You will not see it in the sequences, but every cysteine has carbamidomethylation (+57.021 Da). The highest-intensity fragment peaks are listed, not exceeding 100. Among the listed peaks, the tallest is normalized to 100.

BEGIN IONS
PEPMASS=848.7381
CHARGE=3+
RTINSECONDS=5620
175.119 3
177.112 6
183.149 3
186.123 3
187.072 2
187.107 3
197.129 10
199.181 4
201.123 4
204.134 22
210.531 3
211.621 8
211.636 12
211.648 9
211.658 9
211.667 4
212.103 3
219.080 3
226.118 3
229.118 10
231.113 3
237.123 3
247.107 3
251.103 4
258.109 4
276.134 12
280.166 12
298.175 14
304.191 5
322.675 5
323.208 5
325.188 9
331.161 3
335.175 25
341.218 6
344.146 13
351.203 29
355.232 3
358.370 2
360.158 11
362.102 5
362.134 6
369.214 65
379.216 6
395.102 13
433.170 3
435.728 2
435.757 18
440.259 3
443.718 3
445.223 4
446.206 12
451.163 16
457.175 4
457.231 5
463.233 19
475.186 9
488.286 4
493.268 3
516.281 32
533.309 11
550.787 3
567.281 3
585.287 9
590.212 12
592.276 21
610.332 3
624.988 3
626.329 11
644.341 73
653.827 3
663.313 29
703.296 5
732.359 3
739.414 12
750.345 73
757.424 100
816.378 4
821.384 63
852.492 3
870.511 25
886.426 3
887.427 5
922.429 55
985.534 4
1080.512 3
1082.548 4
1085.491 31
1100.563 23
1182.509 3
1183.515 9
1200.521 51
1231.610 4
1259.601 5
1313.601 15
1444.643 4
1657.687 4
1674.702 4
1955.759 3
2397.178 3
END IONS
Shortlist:
1. (+26)-IGTAFQLIDDMLDYTASAEQMGK (85%)
Modified residues: an acetaldehyde adduct on the N-terminus; Theoretical neutral mass: 2543.1924 Da; Error: +0.0 ppm; Matched intensity: 77%; Observed mass: 2543.192 Da; Stretches of unproven order: I1-G2, G22-K23
Fragment ions: 204.134 y2, 335.175 y3, 463.233 y4, 592.276 y5, 663.313 y6, 750.345 y7, 821.384 y8, 922.429 y9, 1085.491 y10, 1200.521 y11, 1313.601 y12, 1444.643 y13, 1674.702 y15, 197.129 b2, 298.175 b3, 369.214 b4, 516.281 b5, 644.341 b6, 757.424 b7, 870.511 b8, 985.534 b9, 1100.563 b10, 1231.610 b11, 186.123 y2-H2O, 187.107 y2-NH3, 445.223 y4-H2O, 446.206 y4-NH3, 1182.509 y11-H2O, 280.166 b3-H2O, 351.203 b4-H2O, 626.329 b6-H2O, 739.414 b7-H2O, 852.492 b8-H2O, 1082.548 b10-H2O, 341.218 a4, 488.286 a5, 201.123 internal ID-CO, 229.118 internal ID, 258.109 internal EQ, 276.134 internal FQ, 331.161 internal TASA, 344.146 internal IDD, 355.232 internal QLI, 360.158 internal DML, 362.102 internal DDM, 457.231 internal LIDD, 475.186 internal IDDM

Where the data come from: The sample derives from Cupriavidus necator H16. The sample: strain: H16 (DSM 428); genome: GCA_000009285.2; material: whole cells; setting: chemostat steady state; medium: minimal medium, ammonium limitation (fructose carbon source); dilution rate: 0.25 per hour. Proteins were digested with trypsin. Instrument = Q Exactive HF; fragmentation = HCD.